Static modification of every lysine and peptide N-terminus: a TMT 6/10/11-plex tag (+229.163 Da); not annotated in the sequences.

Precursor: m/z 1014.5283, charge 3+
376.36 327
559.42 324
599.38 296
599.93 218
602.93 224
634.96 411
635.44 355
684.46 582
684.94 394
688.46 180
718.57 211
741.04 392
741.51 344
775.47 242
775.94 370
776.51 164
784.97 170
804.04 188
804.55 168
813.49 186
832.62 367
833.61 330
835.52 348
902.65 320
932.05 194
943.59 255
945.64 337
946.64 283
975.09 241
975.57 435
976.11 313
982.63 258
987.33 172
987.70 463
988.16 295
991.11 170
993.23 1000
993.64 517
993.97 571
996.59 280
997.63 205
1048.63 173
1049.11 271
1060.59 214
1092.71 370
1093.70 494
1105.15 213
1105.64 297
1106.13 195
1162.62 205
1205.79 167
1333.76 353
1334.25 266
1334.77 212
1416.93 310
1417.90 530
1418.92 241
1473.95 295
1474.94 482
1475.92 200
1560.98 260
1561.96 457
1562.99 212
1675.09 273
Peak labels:
975.57,b16++
684.94,b10++
1092.71,y7
775.94,b12-H2O++
832.62,y5
635.44,b9++
1333.76,b22++
835.52,b5
741.51,b11++
945.64,y6
376.36,y1
559.42,b3
1416.93,y10
1105.64,b18++
1473.95,y11
1049.11,b17++
1560.98,y12
599.93,b8++
718.57,y4
1162.62,b19++
813.49,b13++
688.46,b4
991.11,y16++
784.97,b12++
804.55,b13-H2O++
1205.79,y8
Plausible peptides:
1) VDDEM(ox)PQ(deam)HAVLSGPNLFINN(deam)LNK (confidence 0.20)
2) VDDEM(ox)PQ(deam)HAVLSGPNLFINNLN(deam)K (confidence 0.20)
3) VDDEM(ox)PQHAVLSGPN(deam)LFINN(deam)LNK (confidence 0.10)
4) VDDEM(ox)PQHAVLSGPN(deam)LFINNLN(deam)K (confidence 0.10)
Precursor neutral mass: 3040.563 Da

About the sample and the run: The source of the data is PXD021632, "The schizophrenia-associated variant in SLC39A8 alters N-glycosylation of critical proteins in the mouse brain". The sample under study is from Mus musculus. Cortex lysed in SDS, S-trap tryptic digestion, N-glycopeptide enrichment by HILIC and multi-lectin (ConA, WGA, RCA120), PNGase F deglycosylation, TMT 10-plex labelling, high-pH fractionation into 15 fractions, Orbitrap Fusion Lumos LC-MS/MS. The sample: material: cerebral cortex; time: adult; extract: N-glycopeptides (HILIC and multi-lectin enrichment, PNGase F deglycosylated); fraction: 9. Proteolysis was carried out with trypsin. The instrument in this experiment was Orbitrap Fusion Lumos; ions were fragmented by CID. Expect fragment mass errors of up to 0.5 m/z.